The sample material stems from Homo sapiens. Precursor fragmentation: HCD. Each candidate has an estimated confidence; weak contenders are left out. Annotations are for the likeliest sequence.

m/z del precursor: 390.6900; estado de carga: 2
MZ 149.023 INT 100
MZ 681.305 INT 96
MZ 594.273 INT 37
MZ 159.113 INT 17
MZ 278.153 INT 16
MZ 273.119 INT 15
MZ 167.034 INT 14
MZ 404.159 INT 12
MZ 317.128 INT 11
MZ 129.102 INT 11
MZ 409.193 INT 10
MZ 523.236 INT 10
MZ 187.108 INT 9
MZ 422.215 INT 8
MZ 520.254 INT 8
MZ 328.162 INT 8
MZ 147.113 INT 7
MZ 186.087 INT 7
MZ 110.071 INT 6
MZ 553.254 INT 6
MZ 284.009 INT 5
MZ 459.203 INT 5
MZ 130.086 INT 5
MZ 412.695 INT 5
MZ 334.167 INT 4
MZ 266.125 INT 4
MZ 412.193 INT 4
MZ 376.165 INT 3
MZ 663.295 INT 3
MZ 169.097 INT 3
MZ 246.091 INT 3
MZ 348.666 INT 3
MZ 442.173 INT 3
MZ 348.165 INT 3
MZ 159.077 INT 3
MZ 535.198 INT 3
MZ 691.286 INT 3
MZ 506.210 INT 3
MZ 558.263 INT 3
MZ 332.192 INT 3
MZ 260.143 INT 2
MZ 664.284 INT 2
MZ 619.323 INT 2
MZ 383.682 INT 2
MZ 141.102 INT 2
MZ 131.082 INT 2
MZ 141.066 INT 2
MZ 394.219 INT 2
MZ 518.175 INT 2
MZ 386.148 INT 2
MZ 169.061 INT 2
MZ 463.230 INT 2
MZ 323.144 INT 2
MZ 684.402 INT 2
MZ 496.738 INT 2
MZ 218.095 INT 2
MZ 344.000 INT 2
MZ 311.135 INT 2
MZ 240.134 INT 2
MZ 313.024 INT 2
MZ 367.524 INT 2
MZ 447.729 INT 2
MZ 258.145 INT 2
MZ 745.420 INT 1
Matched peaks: y6 = 681.305; y5 = 594.273; a2 = 159.113; y2 = 278.153; int(SAN) = 273.119; int(SANM) = 404.159; int(ANM) = 317.128; y1-18 = 129.102; y3 = 409.193; y4 = 523.236; b2 = 187.108; y1 = 147.113; int(AN) = 186.087; y1-17 = 130.086; y6-18 = 663.295; b2-18 = 169.097; int(NM) = 246.091; int(SA) = 159.077; y4-17 = 506.210; y2-18 = 260.143; y6-17 = 664.284; int(SA-28) = 131.082; int(SA-18) = 141.066; int(NM-28) = 218.095; b3-18 = 240.134; b3 = 258.145
Potential peptides:
- VSANMMK [0.99]
Modified residues: none
Calculated mass: 779.3670 Da
Mass error: -2.0 ppm
Share of listed intensity explained: 56%
Backbone bonds with an ion: 6 of 6
From protein: Spindlin-1 (SPIN1, Q9Y657)
Protein positions: 22-28
Observed mass: 779.365 Da
Residues whose order the peaks leave open: none